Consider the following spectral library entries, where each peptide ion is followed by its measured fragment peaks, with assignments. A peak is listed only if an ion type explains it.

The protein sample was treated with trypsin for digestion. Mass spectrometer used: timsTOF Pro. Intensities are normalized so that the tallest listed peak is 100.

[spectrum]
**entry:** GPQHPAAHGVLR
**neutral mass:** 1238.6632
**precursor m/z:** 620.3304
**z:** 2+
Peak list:
• [820.469, 100.0%] <y8>
• [392.200, 23.6%] <a4>
• [957.525, 16.0%] <y9>
• [723.417, 15.7%] <y7>
• [420.196, 10.7%] <b4>
• [581.345, 10.3%] <y5>
• [479.267, 7.0%] <y9(2+)>
• [803.444, 6.5%] <y8-NH3>
• [533.271, 6.0%] <b11(2+)>
• [265.123, 5.7%] <b3-H2O>
• [444.289, 5.1%] <y4>
• [652.383, 4.9%] <y6>
• [410.739, 4.8%] <y8(2+)>
• [1085.572, 4.5%] <y10>
• [468.220, 2.7%] <b10-NH3(2+)>
• [591.817, 2.6%] <y11(2+)>
• [476.729, 2.4%] <b10(2+)>
• [611.821, 2.2%] <precursor-NH3(2+)>
• [283.134, 2.1%] <b3>
• [288.203, 2.0%] <y2>
• [853.402, 1.8%] <b9>
Conf.: 0.99